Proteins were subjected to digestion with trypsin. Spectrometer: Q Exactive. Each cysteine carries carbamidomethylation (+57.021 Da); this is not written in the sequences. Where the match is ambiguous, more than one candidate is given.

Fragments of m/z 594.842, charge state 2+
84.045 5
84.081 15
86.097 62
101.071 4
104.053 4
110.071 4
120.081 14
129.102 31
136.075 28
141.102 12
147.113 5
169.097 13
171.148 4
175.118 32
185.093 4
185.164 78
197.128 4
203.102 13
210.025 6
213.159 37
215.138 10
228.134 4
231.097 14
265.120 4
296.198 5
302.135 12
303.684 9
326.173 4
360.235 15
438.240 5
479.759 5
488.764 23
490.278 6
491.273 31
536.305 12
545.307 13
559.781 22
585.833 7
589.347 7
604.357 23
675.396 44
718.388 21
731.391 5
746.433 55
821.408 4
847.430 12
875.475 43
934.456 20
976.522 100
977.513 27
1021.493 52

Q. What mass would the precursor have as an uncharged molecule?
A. M = (m/z − 1.00728) × 2 = 1187.669 Da.

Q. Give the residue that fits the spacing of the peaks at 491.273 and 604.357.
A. The two peaks differ by 113.084; this matches leucine or isoleucine (L/I), residue mass 113.084.

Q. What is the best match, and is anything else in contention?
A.
1. VLTEAAIMGKR, probability 99%

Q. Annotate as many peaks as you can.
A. 175.118 (y_1) | 360.235 (y_3) | 491.273 (y_4) | 604.357 (y_5) | 675.396 (y_6) | 746.433 (y_7) | 875.475 (y_8) | 438.240 (y_8 2+) | 976.522 (y_9) | 488.764 (y_9 2+) | 545.307 (y_10 2+) | 213.159 (b_2) | 479.759 (y_9-H2O 2+) | 536.305 (y_10-H2O 2+) | 296.198 (b_3-H2O) | 185.164 (a_2) | 585.833 (precursor-H2O 2+) | 197.128 (int LT-H2O) | 203.102 (int TE-CO) | 215.138 (int LT) | 231.097 (int TE) | 302.135 (int TEA) | 84.045 (immonium E-H2O) | 84.081 (immonium K-NH3) | 86.097 (immonium L/I) | 104.053 (immonium M)

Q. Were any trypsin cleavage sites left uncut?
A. 1 missed: after K10.

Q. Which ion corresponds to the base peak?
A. The identity of the m/z 976.522 peak is y_9: the last 9 residues (TEAAIMGKR), charge 1+.